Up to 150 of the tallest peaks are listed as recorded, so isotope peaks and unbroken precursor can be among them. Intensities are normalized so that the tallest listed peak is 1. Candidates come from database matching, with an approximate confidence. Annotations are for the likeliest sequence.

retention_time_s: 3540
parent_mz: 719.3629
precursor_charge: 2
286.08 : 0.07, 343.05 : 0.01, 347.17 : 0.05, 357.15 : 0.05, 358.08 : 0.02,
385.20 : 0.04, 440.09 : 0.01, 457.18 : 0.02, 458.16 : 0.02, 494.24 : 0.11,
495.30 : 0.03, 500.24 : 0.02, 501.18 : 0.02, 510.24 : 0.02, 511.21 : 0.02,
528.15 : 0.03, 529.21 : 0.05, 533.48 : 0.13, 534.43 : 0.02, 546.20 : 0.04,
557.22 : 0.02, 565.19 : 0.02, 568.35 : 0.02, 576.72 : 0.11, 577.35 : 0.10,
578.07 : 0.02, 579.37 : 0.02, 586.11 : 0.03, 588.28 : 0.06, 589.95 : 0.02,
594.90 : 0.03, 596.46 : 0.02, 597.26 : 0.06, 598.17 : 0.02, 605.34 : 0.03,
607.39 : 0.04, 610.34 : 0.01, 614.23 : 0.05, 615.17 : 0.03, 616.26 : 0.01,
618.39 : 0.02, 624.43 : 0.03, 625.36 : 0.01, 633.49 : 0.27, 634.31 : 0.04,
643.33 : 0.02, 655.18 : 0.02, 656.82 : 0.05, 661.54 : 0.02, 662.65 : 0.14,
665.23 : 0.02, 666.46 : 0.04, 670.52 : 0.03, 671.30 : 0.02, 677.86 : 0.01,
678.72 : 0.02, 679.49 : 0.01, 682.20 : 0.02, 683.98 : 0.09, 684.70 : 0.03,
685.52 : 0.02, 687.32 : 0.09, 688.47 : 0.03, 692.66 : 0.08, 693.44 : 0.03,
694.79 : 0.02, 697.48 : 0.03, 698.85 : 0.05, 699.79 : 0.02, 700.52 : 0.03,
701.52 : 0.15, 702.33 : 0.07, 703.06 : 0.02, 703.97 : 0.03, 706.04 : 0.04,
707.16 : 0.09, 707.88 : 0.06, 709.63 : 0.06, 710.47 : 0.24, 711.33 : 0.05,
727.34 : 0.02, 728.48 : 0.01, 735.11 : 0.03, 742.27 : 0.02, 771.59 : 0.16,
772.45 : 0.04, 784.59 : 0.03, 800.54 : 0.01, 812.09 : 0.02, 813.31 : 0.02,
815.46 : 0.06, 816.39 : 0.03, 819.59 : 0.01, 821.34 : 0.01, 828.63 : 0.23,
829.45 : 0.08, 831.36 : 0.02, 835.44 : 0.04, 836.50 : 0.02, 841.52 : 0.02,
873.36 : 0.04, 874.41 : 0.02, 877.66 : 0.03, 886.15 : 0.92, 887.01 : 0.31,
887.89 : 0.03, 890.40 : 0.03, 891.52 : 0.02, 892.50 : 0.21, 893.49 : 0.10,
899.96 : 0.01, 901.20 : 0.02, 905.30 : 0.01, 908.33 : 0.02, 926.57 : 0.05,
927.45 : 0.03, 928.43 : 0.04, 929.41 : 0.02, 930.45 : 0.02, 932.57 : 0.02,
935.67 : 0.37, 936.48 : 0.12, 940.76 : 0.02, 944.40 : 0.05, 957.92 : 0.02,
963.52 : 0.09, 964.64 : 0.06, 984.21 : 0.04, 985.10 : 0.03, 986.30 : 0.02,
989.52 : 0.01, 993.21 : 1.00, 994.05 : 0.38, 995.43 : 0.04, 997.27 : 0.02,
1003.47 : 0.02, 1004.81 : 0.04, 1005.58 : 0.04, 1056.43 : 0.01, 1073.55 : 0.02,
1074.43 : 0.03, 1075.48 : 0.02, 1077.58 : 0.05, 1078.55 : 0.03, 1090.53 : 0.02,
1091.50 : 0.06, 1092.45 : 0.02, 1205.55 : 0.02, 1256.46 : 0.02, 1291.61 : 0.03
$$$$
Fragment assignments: y3 (347.17), y4 (494.24), y5 (607.39), y7 (835.44), y8 (892.50), y9 (963.52), y10 (1077.58), y12^2+ (633.49), b6 (546.20), b10 (944.40), b11 (1091.50), b13 (1291.61), b5-H2O (457.18), b6-H2O (528.15), b6-NH3 (529.21), b7-NH3 (586.11), b11-H2O (1073.55), b11-NH3 (1074.43), p-H2O^2+ (710.47), y4 isotope (495.30), y7 isotope (836.50), y8 isotope (893.49), y9 isotope (964.64), b11-NH3 isotope (1075.48), y10 isotope (1078.55), b11 isotope (1092.45)
Rank 1: GDSTNAGDLLFTVK
How sure: 99%
Other possibilities: n/a
Modified residues: none
Formula: C62H100N16O23
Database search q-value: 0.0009
Precursor neutral mass: 1436.711 Da
Residues the ladder does not order: G1-D2, S3-T4, D8-L9, T12-V13

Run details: Protein digestion was performed with trypsin. Fragmentation was done with CID. The fragment scans are low resolution (about ±0.5 m/z).